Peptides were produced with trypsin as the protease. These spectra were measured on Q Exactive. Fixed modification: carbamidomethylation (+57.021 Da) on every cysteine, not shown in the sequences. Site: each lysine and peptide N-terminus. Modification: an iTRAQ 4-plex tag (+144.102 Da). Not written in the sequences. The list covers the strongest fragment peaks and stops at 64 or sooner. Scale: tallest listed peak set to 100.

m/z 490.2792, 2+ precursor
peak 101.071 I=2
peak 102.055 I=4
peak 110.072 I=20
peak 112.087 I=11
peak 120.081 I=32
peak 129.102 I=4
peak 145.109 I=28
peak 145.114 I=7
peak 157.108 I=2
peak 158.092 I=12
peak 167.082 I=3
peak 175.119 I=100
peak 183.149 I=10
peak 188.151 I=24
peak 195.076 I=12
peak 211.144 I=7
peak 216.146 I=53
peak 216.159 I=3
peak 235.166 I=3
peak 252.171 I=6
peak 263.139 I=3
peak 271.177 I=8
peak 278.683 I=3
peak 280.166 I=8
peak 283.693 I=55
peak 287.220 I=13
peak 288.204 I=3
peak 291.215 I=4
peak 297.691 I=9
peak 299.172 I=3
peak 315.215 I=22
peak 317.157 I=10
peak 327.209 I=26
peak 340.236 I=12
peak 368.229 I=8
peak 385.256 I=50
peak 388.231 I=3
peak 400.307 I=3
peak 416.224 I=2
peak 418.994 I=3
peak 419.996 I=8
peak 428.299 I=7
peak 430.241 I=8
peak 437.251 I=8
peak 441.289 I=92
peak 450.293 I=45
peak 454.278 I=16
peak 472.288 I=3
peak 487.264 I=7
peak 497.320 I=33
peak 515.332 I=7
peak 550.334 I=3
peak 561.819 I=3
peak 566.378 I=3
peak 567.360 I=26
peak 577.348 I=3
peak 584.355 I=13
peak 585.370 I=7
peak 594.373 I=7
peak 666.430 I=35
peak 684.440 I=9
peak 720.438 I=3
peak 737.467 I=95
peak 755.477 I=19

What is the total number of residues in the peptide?
A total of 7 residues.

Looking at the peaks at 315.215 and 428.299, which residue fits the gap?
The gap comes to 113.084. The residue that fits is leucine or isoleucine (L/I), residue mass 113.084.

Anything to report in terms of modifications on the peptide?
Yes, this peptide has phosphorylation on S4.

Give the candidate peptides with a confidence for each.
* AVLS(ph)PIR | 0.99

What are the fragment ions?
mz,ion
112.087,imm. R-NH3
145.109,tag ion
157.108,y1-H2O+
158.092,y1-NH3+
175.119,y1+
183.149,internal PI-CO
188.151,a1+
211.144,internal PI
216.146,b1+
271.177,y2-NH3+
287.220,a2+
288.204,y2+
315.215,b2+
368.229,y3-NH3+
385.256,y3+
400.307,a3+
428.299,b3+
441.289,p-H3PO4++
454.278,y4-H3PO4+
497.320,b4-H3PO4+
567.360,y5-H3PO4+
594.373,b5-H3PO4+
666.430,y6-H3PO4+

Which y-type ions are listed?
y1, y2 and y3.